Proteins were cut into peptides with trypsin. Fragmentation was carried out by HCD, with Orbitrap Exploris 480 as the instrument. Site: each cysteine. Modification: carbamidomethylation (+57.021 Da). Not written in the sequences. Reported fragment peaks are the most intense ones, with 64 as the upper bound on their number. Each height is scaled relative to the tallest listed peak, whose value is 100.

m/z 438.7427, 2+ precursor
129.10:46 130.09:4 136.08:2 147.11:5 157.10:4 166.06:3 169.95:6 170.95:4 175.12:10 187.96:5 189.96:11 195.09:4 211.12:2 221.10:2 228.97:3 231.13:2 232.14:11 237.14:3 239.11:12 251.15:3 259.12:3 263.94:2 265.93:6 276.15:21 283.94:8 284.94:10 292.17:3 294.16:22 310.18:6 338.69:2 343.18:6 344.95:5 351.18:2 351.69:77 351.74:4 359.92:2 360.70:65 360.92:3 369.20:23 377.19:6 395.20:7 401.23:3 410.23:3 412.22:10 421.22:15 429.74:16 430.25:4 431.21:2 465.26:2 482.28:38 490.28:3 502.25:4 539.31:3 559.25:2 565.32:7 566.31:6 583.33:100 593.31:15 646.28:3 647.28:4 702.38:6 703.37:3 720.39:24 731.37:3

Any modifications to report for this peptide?
The answer is no.

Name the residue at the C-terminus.
R = arginine.

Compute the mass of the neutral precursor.
The neutral mass is 875.471 Da, from (m/z − 1.00728) × 2.

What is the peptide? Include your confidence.
  GVHTLHGR (near certain)

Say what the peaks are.
583.33 -> y_5; 360.70 -> y_6²⁺; 129.10 -> a_2; 482.28 -> y_4; 720.39 -> y_6; 369.20 -> y_3; 294.16 -> b_3; 276.15 -> b_3-H2O; 429.74 -> p-H2O²⁺; 239.11 -> HT internal; 232.14 -> y_2; 175.12 -> y_1; 395.20 -> b_4; 565.32 -> y_5-H2O; 566.31 -> y_5-NH3; 702.38 -> y_6-H2O; 377.19 -> b_4-H2O; 195.09 -> HG internal; 157.10 -> b_2; 401.23 -> y_7-H2O²⁺; 292.17 -> y_5²⁺; 237.14 -> VH internal; 410.23 -> y_7²⁺; 490.28 -> b_5-H2O; 251.15 -> LH internal; 221.10 -> HT-H2O internal; 211.12 -> HT-CO internal; 465.26 -> y_4-NH3

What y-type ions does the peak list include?
y1, y2, y3, y4, y5, y6 and y7.